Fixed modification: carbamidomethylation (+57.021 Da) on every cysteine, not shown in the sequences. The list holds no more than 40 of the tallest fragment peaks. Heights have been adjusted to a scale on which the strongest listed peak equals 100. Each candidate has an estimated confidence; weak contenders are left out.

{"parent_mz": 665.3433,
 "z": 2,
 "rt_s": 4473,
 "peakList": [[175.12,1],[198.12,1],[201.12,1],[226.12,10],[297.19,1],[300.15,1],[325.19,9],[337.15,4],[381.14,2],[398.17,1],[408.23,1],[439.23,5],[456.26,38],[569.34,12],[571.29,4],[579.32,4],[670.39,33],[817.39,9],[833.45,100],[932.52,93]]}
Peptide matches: {"(carb)-EPQVYTLPPSR": "85%"}
Bond coverage: 7 of 10; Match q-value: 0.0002; Measured neutral mass: 1328.672 Da; Order not fixed by the main ion series: P2-Q3, P8-S10
Ions assigned:
833.45  y7
932.52  y8
456.26  y4
670.39  y6
569.34  y5
226.12  int PQ
325.19  int PQV
439.23  y4-17
579.32  y10^2
381.14  b3-17
175.12  y1
408.23  y7-18^2
398.17  b3
198.12  int PQ-28

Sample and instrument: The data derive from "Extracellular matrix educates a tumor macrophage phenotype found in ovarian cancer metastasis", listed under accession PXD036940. The origin of the sample is Homo sapiens. Sample details: clinical group: ovarian cancer metastasis; extract: ECM enrichment, urea solubilization, trypsin digest. Protease: trypsin. The instrument was Q Exactive.